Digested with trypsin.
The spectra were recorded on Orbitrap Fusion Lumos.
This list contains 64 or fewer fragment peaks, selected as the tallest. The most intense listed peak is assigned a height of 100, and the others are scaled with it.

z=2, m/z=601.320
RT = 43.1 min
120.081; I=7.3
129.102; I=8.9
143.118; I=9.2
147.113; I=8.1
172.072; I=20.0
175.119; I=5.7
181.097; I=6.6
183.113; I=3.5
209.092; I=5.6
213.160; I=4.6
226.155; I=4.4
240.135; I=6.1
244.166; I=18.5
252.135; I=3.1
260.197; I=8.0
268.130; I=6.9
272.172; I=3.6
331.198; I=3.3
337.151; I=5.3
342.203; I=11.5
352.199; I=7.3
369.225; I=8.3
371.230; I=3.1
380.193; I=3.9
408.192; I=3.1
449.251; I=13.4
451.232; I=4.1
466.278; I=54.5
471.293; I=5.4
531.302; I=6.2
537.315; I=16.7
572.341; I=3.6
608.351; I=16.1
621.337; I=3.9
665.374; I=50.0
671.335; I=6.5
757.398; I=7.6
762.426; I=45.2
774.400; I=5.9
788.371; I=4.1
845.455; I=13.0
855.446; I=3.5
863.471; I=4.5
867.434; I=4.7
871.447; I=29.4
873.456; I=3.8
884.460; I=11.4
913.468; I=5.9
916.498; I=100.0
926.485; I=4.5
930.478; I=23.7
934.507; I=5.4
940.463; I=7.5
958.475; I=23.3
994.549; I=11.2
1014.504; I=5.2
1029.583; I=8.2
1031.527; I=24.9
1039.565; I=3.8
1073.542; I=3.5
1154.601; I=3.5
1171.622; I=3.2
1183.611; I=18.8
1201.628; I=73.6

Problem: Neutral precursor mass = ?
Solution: Taking the proton mass 1.00728 off the m/z and then multiplying by 2 gives 1200.625 Da.

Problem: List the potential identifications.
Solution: GLFGRPENSPK
Certainty: 99%
Other contenders: none

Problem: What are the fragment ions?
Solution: 120.081 -> imm F, 129.102 -> y1-18, 143.118 -> a2, 147.113 -> y1, 226.155 -> y2-18, 244.166 -> y2, 331.198 -> y3, 531.302 -> b5, 671.335 -> y6, 757.398 -> b7, 867.434 -> y8-17, 871.447 -> b8, 884.460 -> y8, 930.478 -> a9, 940.463 -> b9-18, 958.475 -> b9, 1014.504 -> y9-17, 1031.527 -> y9, 1201.628 -> p

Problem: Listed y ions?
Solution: y1, y2, y3, y6, y8 and y9.

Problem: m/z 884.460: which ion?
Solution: mz=884.460; ion=y8; description=the last 8 residues (GRPENSPK), charge 1+

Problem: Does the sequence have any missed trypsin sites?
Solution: None.